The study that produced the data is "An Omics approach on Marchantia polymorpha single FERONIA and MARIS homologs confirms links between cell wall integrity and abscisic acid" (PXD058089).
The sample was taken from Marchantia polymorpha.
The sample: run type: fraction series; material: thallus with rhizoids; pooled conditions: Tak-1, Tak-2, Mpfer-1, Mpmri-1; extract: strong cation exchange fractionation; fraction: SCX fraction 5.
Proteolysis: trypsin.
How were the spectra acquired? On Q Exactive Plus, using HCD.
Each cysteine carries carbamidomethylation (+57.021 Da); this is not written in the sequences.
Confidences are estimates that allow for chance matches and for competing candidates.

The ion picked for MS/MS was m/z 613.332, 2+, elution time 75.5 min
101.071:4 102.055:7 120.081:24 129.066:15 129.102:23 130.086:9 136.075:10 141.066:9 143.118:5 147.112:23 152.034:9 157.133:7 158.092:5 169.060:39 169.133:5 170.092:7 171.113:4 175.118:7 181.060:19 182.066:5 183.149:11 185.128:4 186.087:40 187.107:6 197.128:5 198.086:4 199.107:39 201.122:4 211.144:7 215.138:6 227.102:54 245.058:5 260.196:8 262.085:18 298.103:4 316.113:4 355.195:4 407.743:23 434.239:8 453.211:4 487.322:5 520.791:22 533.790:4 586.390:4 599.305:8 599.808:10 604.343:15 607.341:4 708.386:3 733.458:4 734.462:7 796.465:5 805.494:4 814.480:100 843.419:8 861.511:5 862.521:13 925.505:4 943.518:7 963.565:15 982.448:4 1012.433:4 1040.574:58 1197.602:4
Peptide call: GQPEPLGLTWK - confident, 99%
Modified residues: none; Molecular formula: C57H88N14O16; Calculated mass: 1224.6503 Da; Precursor neutral mass: 1224.649 Da; Order not fixed by the main ion series: G1-Q2, P5-L6, G7-L8, T9-W10
Fragment annotation: 101.071 (immonium Q), 102.055 (immonium E), 129.102 (y1-H2O), 130.086 (y1-NH3), 143.118 (int. LG-CO), 147.112 (y1), 158.092 (a2), 169.060 (b2-NH3), 171.113 (int. LG), 183.149 (int. PL-CO), 186.087 (b2), 197.128 (int. LT-H2O), 199.107 (int. PE-CO), 211.144 (int. PL), 215.138 (int. LT), 227.102 (int. PE), 407.743 (y7^2), 434.239 (y3), 520.791 (y9^2), 604.343 (y5), 607.341 (int. PEPLGL), 796.465 (y7-H2O), 814.480 (y7), 925.505 (y8-H2O), 943.518 (y8), 1040.574 (y9)